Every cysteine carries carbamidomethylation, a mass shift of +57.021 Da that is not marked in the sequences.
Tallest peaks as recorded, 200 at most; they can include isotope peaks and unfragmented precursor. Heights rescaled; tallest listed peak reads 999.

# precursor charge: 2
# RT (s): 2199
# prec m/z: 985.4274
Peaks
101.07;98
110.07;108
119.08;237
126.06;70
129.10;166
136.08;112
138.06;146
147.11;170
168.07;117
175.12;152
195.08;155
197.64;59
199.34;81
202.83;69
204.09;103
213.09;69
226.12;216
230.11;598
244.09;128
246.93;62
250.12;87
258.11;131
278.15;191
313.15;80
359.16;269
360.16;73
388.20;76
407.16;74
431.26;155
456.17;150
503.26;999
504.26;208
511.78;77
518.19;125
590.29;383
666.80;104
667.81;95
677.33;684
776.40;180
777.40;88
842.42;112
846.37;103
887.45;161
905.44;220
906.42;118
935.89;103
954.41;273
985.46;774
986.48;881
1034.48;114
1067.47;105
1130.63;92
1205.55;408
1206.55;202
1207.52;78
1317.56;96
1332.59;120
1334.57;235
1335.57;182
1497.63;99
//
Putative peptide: TQENYEGNEEVSSPQMK
Probability: 99%
Close rivals: none found
Mods: none | Calculated mass: 1968.8371 Da | Precursor mass error: +1.6 ppm | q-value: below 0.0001 | Protein: Ubiquitin carboxyl-terminal hydrolase 9Y (USP9Y, O00507) | Location: 2537-2553 | Species: Homo sapiens | Order not fixed by the main ion series: T1-Q2, N4-E6, G7-N8, P14-Q15
Peak assignments:
y(1) +K	147.11
y(2) +M	278.15
y(4) +PQ	503.26
y(5) +S	590.29
y(6) +S	677.33
y(7) +V	776.40
y(8) +E	905.44
y(9) +E	1034.48
y(11) +GN	1205.55
b(2) +TQ	230.11
b(3) +E	359.16
y(1)-H2O	129.10
y(3)-H2O	388.20
y(12)-NH3	1317.56
b(2)-NH3	213.09
b(4)-NH3	456.17
int. PQ	226.12
int. EN	244.09
int. QE	258.11
int. SPQ	313.15
int. ENY	407.16
imm(Q)	101.07
imm(Y)	136.08
b(3) isotope	360.16
y(4) isotope	504.26
y(7) isotope	777.40
y(11) isotope	1206.55

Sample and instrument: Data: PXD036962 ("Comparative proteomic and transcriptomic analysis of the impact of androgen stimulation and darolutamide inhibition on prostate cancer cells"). The sample is from Homo sapiens. Recorded for this sample: strain: VCaP; material: prostate cancer cell line. Digestion of the proteins employed trypsin. The mass spectrometer used was Q Exactive Plus, with HCD as the fragmentation method.